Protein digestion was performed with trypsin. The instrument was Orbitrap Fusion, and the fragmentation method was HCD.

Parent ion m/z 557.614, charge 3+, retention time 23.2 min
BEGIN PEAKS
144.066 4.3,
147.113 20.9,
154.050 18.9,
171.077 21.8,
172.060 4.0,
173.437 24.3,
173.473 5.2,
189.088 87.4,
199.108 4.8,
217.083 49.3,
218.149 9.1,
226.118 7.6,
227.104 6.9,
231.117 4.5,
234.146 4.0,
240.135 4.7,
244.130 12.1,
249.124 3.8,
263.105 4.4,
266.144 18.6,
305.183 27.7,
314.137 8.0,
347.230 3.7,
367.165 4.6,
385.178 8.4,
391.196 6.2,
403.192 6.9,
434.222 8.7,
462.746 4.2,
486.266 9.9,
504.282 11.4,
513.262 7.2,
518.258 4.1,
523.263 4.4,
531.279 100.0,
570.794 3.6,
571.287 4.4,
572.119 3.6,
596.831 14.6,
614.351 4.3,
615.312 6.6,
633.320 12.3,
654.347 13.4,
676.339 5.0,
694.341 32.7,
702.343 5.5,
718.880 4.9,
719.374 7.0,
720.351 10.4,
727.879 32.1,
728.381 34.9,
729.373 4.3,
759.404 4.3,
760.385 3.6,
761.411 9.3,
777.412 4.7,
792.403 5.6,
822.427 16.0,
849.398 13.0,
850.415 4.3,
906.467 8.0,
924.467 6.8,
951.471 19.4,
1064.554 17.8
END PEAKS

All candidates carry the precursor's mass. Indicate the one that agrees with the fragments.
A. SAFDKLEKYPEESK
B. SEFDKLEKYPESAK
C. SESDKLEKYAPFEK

Candidate B: SEFDKLEKYPESAK. Matched b and y fragment ions: 3 for A, 17 for B and 4 for C.

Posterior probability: 99%
Ion assignments: 147.113 = y(1), 189.088 = a(2), 199.108 = PE-CO internal, 217.083 = b(2), 218.149 = y(2), 227.104 = PE internal, 244.130 = DK internal, 266.144 = y(5) 2+, 305.183 = y(3), 314.137 = PES internal, 391.196 = FDK internal, 434.222 = y(4), 504.282 = FDKL internal, 513.262 = y(5)-H2O, 518.258 = EKYP internal, 531.279 = y(5), 596.831 = y(10) 2+, 654.347 = y(11) 2+, 676.339 = y(6)-H2O, 694.341 = y(6), 702.343 = b(6)-H2O, 718.880 = y(12)-H2O 2+, 719.374 = y(12)-NH3 2+, 720.351 = b(6), 727.879 = y(12) 2+, 728.381 = y(12) 2+ isotope, 792.403 = y(13) 2+, 822.427 = y(7), 849.398 = b(7), 951.471 = y(8), 1064.554 = y(9)